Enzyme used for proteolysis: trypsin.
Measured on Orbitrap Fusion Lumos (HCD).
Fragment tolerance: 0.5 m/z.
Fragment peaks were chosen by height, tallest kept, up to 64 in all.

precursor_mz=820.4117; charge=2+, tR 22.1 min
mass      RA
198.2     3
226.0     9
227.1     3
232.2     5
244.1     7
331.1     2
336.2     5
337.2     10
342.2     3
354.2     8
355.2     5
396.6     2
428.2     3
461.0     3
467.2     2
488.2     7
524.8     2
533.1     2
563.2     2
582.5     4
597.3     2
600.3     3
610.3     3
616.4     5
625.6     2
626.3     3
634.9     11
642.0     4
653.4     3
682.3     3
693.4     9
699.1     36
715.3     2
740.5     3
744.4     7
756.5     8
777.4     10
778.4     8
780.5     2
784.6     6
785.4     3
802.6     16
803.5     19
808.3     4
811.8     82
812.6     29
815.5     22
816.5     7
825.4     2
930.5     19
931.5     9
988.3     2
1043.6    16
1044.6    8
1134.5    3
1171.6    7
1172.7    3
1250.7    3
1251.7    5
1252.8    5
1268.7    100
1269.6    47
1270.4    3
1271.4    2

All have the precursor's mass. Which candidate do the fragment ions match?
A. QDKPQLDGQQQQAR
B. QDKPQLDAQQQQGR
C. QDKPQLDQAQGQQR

Best fit: B

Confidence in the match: 0.99
Peak assignments: 232.2 = y2 | 488.2 = y4 | 616.4 = y5 | 744.4 = y6 | 815.5 = y7 | 930.5 = y8 | 1043.6 = y9 | 1171.6 = y10 | 1268.7 = y11 | 634.9 = y11 2+ | 699.1 = y12 2+ | 756.5 = y13 2+ | 244.1 = b2 | 597.3 = b5 | 825.4 = b7 | 342.2 = y3-H2O | 1250.7 = y11-H2O | 1251.7 = y11-NH3 | 226.0 = b2-H2O | 354.2 = b3-H2O | 693.4 = b6-NH3 | 808.3 = b7-NH3 | 1134.5 = b10-H2O | 682.3 = a6 | 811.8 = prec-H2O 2+ | 816.5 = y7 13C | 931.5 = y8 13C | 1044.6 = y9 13C | 1172.7 = y10 13C | 1269.6 = y11 13C